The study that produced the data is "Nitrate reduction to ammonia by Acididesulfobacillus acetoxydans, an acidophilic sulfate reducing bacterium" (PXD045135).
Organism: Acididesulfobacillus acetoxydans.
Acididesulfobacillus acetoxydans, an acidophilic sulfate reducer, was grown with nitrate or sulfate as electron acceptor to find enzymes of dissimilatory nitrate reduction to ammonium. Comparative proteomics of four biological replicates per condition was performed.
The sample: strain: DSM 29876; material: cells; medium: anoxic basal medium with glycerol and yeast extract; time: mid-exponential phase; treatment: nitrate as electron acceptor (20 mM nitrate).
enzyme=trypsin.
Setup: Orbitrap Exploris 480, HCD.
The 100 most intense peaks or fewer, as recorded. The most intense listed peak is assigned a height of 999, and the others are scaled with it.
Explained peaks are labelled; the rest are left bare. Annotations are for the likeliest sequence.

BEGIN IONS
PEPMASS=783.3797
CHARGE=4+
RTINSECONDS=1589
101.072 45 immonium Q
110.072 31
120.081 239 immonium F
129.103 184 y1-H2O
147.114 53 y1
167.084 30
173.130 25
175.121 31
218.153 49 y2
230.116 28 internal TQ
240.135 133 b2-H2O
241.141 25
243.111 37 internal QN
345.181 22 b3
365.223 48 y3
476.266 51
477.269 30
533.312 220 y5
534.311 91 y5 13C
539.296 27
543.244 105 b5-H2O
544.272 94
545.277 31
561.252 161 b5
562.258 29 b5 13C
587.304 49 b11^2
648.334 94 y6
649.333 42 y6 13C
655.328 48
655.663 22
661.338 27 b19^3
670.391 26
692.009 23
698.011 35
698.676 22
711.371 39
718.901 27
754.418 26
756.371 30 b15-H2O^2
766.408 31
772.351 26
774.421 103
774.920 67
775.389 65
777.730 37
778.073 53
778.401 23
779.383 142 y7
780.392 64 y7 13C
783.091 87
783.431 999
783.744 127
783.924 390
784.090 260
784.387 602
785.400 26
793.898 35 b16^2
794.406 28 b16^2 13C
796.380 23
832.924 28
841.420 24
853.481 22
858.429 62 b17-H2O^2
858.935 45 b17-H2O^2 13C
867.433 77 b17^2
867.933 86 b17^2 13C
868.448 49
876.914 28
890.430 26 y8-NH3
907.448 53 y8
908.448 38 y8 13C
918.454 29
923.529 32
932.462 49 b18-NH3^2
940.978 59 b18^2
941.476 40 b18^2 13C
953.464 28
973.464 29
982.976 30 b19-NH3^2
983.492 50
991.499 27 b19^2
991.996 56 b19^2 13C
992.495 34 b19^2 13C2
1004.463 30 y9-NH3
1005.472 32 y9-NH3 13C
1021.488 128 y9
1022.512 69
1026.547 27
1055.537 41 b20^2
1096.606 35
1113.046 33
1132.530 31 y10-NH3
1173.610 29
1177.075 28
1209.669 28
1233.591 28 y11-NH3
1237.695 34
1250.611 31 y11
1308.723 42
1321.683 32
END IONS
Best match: EKSTDPGSKDKGGELGFFTQNQMDPAFAK
P(correct): 90%
Modified residues: none | Chemical formula: C136H208N36O47S | Theoretical neutral mass: 3129.4713 Da | Precursor error: +5.9 ppm | Neutral mass: 3129.490 Da | Order taken from the database: E1-S3, T4-D5, P6-K11, G12-G16, P25-A26